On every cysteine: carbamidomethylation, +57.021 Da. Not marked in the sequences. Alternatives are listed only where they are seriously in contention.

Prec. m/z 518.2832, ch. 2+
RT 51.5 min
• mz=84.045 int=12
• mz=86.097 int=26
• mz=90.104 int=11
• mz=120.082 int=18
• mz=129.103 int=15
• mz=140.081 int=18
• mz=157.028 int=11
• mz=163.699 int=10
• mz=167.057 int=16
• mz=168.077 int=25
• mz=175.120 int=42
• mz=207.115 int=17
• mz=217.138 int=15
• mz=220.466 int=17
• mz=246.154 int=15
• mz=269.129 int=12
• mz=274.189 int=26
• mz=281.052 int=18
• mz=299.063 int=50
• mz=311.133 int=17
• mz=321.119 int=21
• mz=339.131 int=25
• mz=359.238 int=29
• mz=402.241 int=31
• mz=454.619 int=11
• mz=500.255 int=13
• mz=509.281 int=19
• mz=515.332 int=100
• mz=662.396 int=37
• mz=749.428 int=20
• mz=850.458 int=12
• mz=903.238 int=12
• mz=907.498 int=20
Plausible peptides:
1. QGTSFGVLAR (prob. 0.99)
Mass error: +0.9 ppm; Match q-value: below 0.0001; From protein: O-antigen polysaccharide polymerase Wzy (SP_1364, A0A0H2UQG6); Protein positions: 303-312; Residues whose order the peaks leave open: G2-T3, G6-V7
What each peak is: Q-NH3 immonium 84.045, L/I immonium 86.097, F immonium 120.082, b_2-H2O 168.077, y_1 175.120, y_2 246.154, b_3-H2O 269.129, y_3 359.238, precursor-H2O++ 509.281, y_5 515.332, y_6 662.396, y_7 749.428, y_9 907.498

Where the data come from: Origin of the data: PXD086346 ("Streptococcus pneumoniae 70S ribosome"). The sample was obtained from Streptococcus pneumoniae TIGR4. Conditions of this sample: strain: TIGR4; material: purified 70S ribosome; genotype: wild type; extract: in-gel trypsin digest, three gel slices. Digestion of the proteins employed trypsin. For these measurements the instrument was Q Exactive HF.